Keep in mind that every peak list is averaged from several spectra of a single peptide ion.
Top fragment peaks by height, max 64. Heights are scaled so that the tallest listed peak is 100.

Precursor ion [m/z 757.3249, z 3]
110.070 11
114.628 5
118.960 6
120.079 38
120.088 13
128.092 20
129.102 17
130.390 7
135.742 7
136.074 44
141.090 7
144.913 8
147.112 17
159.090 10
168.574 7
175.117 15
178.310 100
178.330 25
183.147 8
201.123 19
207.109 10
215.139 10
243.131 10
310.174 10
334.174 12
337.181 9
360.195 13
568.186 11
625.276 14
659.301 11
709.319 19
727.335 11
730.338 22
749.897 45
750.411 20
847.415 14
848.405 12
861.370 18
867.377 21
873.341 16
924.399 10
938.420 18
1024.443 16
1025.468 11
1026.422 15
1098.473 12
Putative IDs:
1) HNPEFTM(ox)MELYMAYADYK (confidence 80%)
2) HNPEFTMM(ox)ELYMAYADYK (confidence 10%)
The fragments leave the site open.
Protein match: Lysine--tRNA ligase (lysS, P0A8N3); Species: Escherichia coli
Labelled peaks under the best match:
110.07 H immonium
120.08 F immonium
129.10 y1-H2O
136.07 Y immonium
147.11 y1
310.17 y2
625.28 b5
659.30 y5
730.34 y6
861.37 y7
873.34 b7
1024.44 y8

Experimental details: The sample was taken from Escherichia coli. Frag. method: HCD.